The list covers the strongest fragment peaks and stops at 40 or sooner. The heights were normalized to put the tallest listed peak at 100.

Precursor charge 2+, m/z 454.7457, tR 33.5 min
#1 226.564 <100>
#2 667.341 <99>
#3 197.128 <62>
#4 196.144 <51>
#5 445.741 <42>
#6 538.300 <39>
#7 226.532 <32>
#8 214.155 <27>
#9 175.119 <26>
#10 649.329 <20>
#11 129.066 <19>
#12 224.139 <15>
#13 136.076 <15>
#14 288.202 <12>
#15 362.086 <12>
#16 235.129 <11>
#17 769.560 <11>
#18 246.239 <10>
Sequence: QIESYIR
Match probability: 0.99
Mods: none
Molecular formula: C40H65N11O13
Precursor error: +0.6 ppm
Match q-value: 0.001
Protein match: Alpha-amylase (Ferpe_1457, H9UDD3)
Species: Fervidobacterium pennivorans
Observed mass: 907.477 Da
Peak assignments: 175.119 = y1 | 288.202 = y2 | 538.300 = y4 | 667.341 = y5 | 649.329 = y5-H2O | 224.139 = b2-H2O | 214.155 = a2 | 445.741 = prec-H2O++ | 136.076 = imm(Y)

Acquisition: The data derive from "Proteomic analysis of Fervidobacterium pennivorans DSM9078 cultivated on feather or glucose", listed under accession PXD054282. Sample: Fervidobacterium pennivorans DSM 9078. Recorded for this sample: strain: DSM 9078; genome: CP003260. Protease: trypsin. Acquisition was done on Orbitrap Exploris 480.